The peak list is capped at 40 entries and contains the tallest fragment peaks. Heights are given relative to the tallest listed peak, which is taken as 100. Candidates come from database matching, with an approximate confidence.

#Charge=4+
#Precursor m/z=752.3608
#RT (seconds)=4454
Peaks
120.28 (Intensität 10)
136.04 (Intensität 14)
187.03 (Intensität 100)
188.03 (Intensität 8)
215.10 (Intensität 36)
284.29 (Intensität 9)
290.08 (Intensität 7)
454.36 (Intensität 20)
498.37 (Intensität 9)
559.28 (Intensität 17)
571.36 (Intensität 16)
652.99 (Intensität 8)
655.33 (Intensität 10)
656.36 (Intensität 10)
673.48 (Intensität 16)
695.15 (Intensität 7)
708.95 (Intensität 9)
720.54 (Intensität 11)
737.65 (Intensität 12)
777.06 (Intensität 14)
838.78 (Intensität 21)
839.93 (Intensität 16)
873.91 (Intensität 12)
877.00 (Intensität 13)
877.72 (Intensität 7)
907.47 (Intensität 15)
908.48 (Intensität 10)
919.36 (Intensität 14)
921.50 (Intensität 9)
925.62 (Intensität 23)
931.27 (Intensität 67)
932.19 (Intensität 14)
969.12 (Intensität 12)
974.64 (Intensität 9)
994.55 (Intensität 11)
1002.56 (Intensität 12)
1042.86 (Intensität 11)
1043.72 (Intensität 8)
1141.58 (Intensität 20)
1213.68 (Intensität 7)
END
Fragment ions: 136.04 imm. Y, 187.03 a2, 215.10 b2, 454.36 y8++, 559.28 y5, 571.36 y10++, 655.33 y6-H2O, 656.36 y6-NH3, 673.48 y6, 838.78 y22+++, 873.91 y15++, 877.00 y23+++, 877.72 b23+++, 907.47 y8, 908.48 y8 M+1, 931.27 y24+++, 969.12 y25+++, 994.55 y9, 1042.86 y18++, 1141.58 y10, 1213.68 y21++
Match: TLYDSVNEHTVC(cam)NFLAFSPHNPSSIR as its M+1 isotope
Assignment confidence: probable, 85%
Formula: C132H197N37O42S | Calculated mass: 3004.4138 Da | Matched intensity: 68% | Bonds covered: 13 of 25 | Protein: A alpha-helical domain with a conserved ER moti (BK022_10330, A0A1S1P4Z6) | Protein positions: 62-87 | Precursor neutral mass: 3005.414 Da (M+1 peak)

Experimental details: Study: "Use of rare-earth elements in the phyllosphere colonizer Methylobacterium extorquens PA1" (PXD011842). The biological source of the sample is Methylorubrum extorquens PA1. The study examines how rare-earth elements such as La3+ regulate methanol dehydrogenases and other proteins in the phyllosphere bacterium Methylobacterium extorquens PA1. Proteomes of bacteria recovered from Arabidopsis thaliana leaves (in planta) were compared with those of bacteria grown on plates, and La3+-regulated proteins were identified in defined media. Sample conditions: strain: PA1; material: bacterial cells. Cleavage enzyme: trypsin. Recorded with HCD fragmentation (instrument: Orbitrap Fusion). Fragment tolerance: 0.5 m/z.